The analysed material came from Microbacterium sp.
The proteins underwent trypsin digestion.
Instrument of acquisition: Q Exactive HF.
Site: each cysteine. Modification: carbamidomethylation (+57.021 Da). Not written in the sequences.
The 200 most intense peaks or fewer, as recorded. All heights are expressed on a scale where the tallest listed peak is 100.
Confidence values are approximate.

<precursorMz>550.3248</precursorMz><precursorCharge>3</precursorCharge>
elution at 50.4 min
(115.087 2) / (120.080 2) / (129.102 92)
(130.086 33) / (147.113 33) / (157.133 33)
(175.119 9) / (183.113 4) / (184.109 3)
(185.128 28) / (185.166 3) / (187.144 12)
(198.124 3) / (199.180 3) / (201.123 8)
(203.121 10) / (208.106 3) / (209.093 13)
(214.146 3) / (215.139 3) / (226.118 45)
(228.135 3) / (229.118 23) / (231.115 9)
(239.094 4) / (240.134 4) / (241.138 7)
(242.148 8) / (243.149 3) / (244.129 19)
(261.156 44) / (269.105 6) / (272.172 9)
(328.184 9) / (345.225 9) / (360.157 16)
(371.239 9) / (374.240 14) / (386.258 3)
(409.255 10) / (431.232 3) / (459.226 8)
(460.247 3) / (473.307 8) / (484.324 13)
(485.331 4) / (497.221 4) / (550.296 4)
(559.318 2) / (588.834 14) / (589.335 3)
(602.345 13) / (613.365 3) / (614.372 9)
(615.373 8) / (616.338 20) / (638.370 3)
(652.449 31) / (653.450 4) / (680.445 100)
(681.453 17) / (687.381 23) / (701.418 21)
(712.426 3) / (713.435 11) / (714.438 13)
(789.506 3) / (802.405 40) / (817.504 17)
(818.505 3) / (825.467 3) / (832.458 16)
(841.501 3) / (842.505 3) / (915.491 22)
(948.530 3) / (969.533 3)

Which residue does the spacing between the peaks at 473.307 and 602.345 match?
They sit 129.038 apart, and that matches glutamate (E) (residue mass 129.043).

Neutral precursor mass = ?
Take the m/z, subtract 1.00728, multiply what remains by 3, and you get 1647.953 Da.

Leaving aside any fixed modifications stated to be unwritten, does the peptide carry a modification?
No, none.

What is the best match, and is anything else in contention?
TIRIPVHMVEVINK
Match confidence: near certain, 99%

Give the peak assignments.
  147.113 y1
  261.156 y2
  374.240 y3
  473.307 y4
  602.345 y5
  701.418 y6
  832.458 y7
  215.139 b2
  371.239 b3
  484.324 b4
  680.445 b6
  817.504 b7
  409.255 b7++
  588.834 b10++
  638.370 b11++
  129.102 y1-H2O
  130.086 y1-NH3
  244.129 y2-NH3
  187.144 a2
  652.449 a6
  789.506 a7
  328.184 VEV internal
  360.157 MVE internal
  459.226 MVEV internal
  485.331 b4 M+1
  589.335 b10++ M+1
  653.450 a6 M+1
  681.453 b6 M+1
  818.505 b7 M+1
Probable second peptide in the scan: AIIDAGVDVAR, charge 2, m/z 550.31; its peaks: y1 175.119, b2 185.128, y3 345.225, y4 460.247, y5 559.318, y6 616.338, y7 687.381, y8 802.405, y9 915.491